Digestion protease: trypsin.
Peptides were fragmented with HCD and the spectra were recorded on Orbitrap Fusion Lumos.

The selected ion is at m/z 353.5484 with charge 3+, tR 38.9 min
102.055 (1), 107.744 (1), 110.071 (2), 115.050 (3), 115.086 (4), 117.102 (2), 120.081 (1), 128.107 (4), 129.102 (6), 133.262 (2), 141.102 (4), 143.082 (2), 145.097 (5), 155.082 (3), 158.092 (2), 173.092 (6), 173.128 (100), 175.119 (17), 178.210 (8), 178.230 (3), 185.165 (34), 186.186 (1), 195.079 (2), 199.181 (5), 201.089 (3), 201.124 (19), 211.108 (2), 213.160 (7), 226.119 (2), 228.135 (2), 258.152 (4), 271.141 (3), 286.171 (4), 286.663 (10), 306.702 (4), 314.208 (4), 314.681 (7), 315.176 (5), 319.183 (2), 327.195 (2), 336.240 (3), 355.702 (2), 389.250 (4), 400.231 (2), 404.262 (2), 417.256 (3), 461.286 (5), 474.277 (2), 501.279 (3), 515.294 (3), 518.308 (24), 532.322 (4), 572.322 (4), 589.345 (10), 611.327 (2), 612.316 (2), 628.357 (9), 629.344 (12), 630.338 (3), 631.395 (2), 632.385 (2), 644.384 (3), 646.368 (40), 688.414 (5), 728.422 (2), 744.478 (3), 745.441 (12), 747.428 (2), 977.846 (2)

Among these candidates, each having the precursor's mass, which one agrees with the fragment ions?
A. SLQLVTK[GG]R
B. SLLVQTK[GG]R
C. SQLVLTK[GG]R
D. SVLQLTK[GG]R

The answer is B.

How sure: very high, 99%
Peak identities: y(1) +R = 175.119, y(2) +K[GG] = 417.256, y(3) +T = 518.308, y(4) +Q = 646.368, y(5) +V = 745.441, b(2) +SL = 201.124, b(3) +L = 314.208, y(1)-NH3 = 158.092, y(2)-NH3 = 400.231, y(3)-NH3 = 501.279, y(4)-H2O = 628.357, y(4)-NH3 = 629.344, y(4)-H2O++ = 314.681, y(4)-NH3++ = 315.176, a(2) = 173.128, internal LV-CO = 185.165, internal LV = 213.160, internal VQ = 228.135